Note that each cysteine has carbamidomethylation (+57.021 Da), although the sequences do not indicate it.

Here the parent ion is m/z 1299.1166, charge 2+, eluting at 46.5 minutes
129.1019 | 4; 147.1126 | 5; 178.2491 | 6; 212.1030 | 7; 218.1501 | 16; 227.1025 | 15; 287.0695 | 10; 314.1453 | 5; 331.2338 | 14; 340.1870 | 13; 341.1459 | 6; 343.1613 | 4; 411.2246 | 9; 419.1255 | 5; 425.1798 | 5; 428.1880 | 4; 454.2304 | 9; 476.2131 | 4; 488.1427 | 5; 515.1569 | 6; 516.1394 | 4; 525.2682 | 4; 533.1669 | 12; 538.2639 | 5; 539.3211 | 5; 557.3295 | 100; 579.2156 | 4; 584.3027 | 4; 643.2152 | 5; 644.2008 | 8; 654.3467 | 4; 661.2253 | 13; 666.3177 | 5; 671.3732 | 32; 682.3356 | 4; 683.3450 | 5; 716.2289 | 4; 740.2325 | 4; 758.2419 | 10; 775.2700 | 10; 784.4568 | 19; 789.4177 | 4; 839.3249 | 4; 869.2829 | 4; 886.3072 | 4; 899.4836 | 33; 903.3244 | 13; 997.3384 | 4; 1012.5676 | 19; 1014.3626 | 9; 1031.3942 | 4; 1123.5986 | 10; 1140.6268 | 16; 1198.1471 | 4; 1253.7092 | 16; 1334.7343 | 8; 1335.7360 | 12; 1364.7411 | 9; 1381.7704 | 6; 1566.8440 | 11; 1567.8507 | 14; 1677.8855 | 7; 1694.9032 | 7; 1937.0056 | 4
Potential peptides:
1. [+42.0106]-M[+15.9949]DNNQNQQGQQLQIDLNPEIAK | near certain, 99%
Precursor mass error: -0.0 ppm; Matched intensity: 85%; Backbone bonds with an ion: 17 of 21; Order not shown by the fragments: M1-N3, G9-Q10, P18-E19
Fragment assignments: {"129.1019": "y1-H2O+", "147.1126": "y1+", "212.1030": "int NP", "218.1501": "y2+", "227.1025": "int PE", "287.0695": "b2-H2O+", "314.1453": "int QQG", "331.2338": "y3+", "340.1870": "int PEI", "341.1459": "int NPE", "343.1613": "int DLN", "411.2246": "int PEIA", "419.1255": "b3+", "428.1880": "int NQQG", "454.2304": "int LNPE", "515.1569": "b4-H2O+", "516.1394": "b4-NH3+", "533.1669": "b4+", "539.3211": "y5-H2O+", "557.3295": "y5+", "643.2152": "b5-H2O+", "644.2008": "b5-NH3+", "654.3467": "y6-NH3+", "661.2253": "b5+", "671.3732": "y6+", "758.2419": "b6-NH3+", "775.2700": "b6+", "784.4568": "y7+", "839.3249": "b7-CH4SO+", "886.3072": "b7-NH3+", "899.4836": "y8+", "903.3244": "b7+", "1012.5676": "y9+", "1014.3626": "b8-NH3+", "1031.3942": "b8+", "1123.5986": "y10-NH3+", "1140.6268": "y10+", "1253.7092": "y11+", "1364.7411": "y12-NH3+", "1381.7704": "y12+", "1566.8440": "y14+", "1567.8507": "y14+ isotope", "1677.8855": "y15-NH3+", "1694.9032": "y15+", "1937.0056": "y17+"}

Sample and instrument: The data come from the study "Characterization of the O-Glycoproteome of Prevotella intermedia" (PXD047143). Source species: Prevotella intermedia ATCC 25611 = DSM 20706. Experimental condition: strain: ATCC 25611. Digestion: trypsin. Spectra from Orbitrap Fusion Lumos.